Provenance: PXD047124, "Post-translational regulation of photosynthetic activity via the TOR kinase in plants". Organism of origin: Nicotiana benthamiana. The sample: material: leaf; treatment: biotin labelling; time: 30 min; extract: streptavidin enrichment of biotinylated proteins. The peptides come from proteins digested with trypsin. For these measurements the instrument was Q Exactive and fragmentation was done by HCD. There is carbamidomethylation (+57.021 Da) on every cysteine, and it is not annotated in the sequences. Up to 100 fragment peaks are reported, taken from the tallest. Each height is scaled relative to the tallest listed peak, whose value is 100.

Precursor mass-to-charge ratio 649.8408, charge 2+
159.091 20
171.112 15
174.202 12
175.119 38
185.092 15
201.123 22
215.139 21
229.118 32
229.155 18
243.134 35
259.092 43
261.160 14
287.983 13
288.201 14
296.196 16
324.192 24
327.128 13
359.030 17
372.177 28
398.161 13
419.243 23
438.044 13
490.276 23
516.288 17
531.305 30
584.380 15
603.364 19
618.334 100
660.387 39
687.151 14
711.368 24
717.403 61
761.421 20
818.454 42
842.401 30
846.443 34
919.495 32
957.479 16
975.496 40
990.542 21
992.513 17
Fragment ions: y1 +R 175.119 | y2 +L 288.201 | y4 +GW 531.305 | y5 +S 618.334 | y6 +V 717.403 | y7 +E 846.443 | y8 +E 975.496 | b3 +[-17.0265]-QVI 324.192 | y8-H2O 957.479 | a3 296.196 | internal IEE 372.177 | immonium W 159.091
Top hit: [-17.0265]-QVIEEVSGWLR, 99%
Modifications: cyclisation to pyroglutamate on the N-terminus
Molecular formula: C59H91N15O18
Monoisotopic mass: 1297.6667 Da
Intensity explained: 40%
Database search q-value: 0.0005
Precursor neutral mass: 1297.667 Da